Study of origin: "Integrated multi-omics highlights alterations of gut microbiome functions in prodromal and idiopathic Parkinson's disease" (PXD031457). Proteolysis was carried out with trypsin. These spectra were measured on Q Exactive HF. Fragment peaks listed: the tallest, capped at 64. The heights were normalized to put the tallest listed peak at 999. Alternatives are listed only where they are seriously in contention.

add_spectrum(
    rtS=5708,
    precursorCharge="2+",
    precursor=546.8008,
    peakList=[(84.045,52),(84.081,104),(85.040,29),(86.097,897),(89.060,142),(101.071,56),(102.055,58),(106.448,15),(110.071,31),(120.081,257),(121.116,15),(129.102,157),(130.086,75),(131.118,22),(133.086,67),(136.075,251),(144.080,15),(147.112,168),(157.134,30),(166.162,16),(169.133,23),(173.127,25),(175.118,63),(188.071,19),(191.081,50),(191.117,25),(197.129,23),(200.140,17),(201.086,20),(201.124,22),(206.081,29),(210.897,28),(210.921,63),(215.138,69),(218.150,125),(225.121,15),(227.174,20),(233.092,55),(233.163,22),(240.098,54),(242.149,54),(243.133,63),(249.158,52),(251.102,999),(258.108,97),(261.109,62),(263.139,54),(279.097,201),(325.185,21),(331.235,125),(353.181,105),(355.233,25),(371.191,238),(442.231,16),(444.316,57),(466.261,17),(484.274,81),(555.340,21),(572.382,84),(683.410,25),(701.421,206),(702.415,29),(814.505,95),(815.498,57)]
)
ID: DYIEQLLAK
Reliability: firm
Mods: none; Calculated monoisotopic mass: 1091.5863 Da; Mass error: +0.7 ppm; Explained intensity: 78%; Bonds covered: 7 of 8; Neutral mass: 1091.587 Da; Residues the ladder does not order: D1-Y2
Assignments: 251.102 -> a2; 86.097 -> L/I immonium; 136.075 -> Y immonium; 371.191 -> IEQ internal; 701.421 -> y6; 279.097 -> b2; 147.112 -> y1; 129.102 -> y1-H2O; 218.150 -> y2; 331.235 -> y3; 353.181 -> IEQ-H2O internal; 84.081 -> K-NH3 immonium; 258.108 -> EQ internal; 814.505 -> y7; 572.382 -> y5; 484.274 -> IEQL internal; 130.086 -> y1-NH3; 215.138 -> IE-CO internal; 243.133 -> IE internal; 102.055 -> E immonium; 815.498 -> y7 iso1; 444.316 -> y4; 101.071 -> Q immonium; 242.149 -> QL internal; 240.098 -> EQ-H2O internal; 84.045 -> E-H2O immonium; 702.415 -> y6 iso1; 683.410 -> y6-H2O; 355.233 -> QLL internal; 201.124 -> y2-NH3; 227.174 -> LL internal; 200.140 -> y2-H2O; 225.121 -> IE-H2O internal